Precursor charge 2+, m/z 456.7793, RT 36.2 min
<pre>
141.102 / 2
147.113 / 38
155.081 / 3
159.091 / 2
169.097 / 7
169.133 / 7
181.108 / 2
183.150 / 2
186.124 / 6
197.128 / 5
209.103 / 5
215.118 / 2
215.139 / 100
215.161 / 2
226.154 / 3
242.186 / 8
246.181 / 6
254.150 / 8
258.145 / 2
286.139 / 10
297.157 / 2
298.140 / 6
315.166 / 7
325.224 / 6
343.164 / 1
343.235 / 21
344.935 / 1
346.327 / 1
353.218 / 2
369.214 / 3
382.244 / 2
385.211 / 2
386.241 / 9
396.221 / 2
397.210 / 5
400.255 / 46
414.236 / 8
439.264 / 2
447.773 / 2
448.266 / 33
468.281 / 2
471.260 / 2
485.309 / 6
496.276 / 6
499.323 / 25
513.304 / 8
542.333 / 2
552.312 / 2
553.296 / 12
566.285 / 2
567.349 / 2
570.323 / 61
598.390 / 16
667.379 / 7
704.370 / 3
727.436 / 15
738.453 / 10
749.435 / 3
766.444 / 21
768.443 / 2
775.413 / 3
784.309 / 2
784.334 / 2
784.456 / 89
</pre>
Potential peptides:
  KGDIVGPVK (confidence 60%)
  KGDVIGPVK (confidence 15%)
  anything else (confidence 25%)
Two adjacent residues could be the other way round.
Measured neutral mass: 911.544 Da
Assignments (best match): 147.113 = y1; 155.081 = int(GP); 169.097 = b2-NH3; 169.133 = int(PV-CO); 186.124 = b2; 197.128 = int(PV); 246.181 = y2; 254.150 = int(VGP); 286.139 = int(GDI); 325.224 = y3-H2O; 343.235 = y3; 353.218 = int(VGPV); 382.244 = y4-H2O; 385.211 = int(GDIV); 386.241 = a4; 396.221 = b4-H2O; 397.210 = b4-NH3; 400.255 = y4; 414.236 = b4; 447.773 = prec-H2O²⁺; 448.266 = prec-NH3²⁺; 485.309 = a5; 496.276 = b5-NH3; 499.323 = y5; 513.304 = b5; 542.333 = a6; 552.312 = b6-H2O; 553.296 = b6-NH3; 570.323 = b6; 667.379 = b7; 727.436 = y7; 738.453 = a8; 766.444 = b8; 784.456 = y8

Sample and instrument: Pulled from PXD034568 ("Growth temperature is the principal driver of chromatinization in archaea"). Proteolysis: trypsin. Instrument: Q Exactive (fragmentation by HCD).